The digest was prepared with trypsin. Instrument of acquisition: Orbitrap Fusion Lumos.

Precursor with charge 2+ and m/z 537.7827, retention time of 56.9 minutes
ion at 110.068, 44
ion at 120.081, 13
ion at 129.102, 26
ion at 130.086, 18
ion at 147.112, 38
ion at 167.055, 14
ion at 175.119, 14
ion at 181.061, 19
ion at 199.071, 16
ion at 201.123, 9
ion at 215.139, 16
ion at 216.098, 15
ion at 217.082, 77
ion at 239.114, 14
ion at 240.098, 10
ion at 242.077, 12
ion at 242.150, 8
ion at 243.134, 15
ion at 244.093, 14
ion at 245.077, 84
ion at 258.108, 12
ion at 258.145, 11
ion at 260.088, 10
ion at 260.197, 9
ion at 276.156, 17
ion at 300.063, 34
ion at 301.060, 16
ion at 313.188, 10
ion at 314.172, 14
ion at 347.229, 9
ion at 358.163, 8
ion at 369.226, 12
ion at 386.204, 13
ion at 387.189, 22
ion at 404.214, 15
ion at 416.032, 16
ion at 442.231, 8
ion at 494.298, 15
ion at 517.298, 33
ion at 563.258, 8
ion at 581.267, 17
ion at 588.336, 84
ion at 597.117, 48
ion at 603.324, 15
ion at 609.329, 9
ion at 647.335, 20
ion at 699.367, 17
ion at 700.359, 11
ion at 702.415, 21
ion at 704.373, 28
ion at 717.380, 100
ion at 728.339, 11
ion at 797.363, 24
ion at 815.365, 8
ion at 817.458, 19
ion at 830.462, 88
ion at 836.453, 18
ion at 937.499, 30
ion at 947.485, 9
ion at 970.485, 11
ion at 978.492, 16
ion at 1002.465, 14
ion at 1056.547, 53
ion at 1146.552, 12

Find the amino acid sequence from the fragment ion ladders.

Since the precursor at m/z 537.7827 has charge 2+, its neutral mass is 1073.551 Da.

y ladder as read from the C-terminus, with water plus a proton (19.018) as the base:
y1 147.112: +128.094 = K
y2 260.197: +113.085 = L/I
y3 347.229: +87.032 = S
y4 494.298: +147.069 = F
y5 609.329: +115.031 = D
y7 836.453: +227.124 = maybe A + R, or L/I + N, or Q + V; order not shown
y8 937.499: +101.046 = T
What remains between the final y ion and the whole peptide (MH+)? 137.06 = H

From a start of one proton (1.007), the b ions read from the N-terminal end:
b2 239.114: +238.107 = maybe H + T; order not shown
b? 581.267: +342.153 = a gap of unknown composition
b? 728.339: +147.072 = F
b? 815.365: +87.026 = S
Interval from the last b ion to the full peptide (MH+ less H2O): 241.18 = maybe K + L/I; order not shown

These singly charged ions give only part of the sequence: HT(227.124 Da)DFSLK. Leu and Ile weigh the same, so both are written L.

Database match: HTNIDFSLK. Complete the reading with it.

- NI: calculated 227.127, observed 227.124
The peptide's calculated mass is 1073.551 Da.

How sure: 99%
Assigned peaks: y1 at 147.11, y8 at 937.50, y1-H2O at 129.10, b7-H2O at 797.36, y1-NH3 at 130.09, y7 at 836.45, b5 at 581.27, y4 at 494.30, b2 at 239.11, immonium F at 120.08, b6 at 728.34, y3 at 347.23, y5 at 609.33, y2 at 260.20, b5-H2O at 563.26, b7 at 815.37
Further peaks fit a co-eluting peptide: DELEALQEK, 2+, precursor 537.77. Ions: b2 at 245.08, y2 at 276.16, b3 at 358.16, y3 at 404.21, y4 at 517.30, y5 at 588.34, y6 at 717.38, y7 at 830.46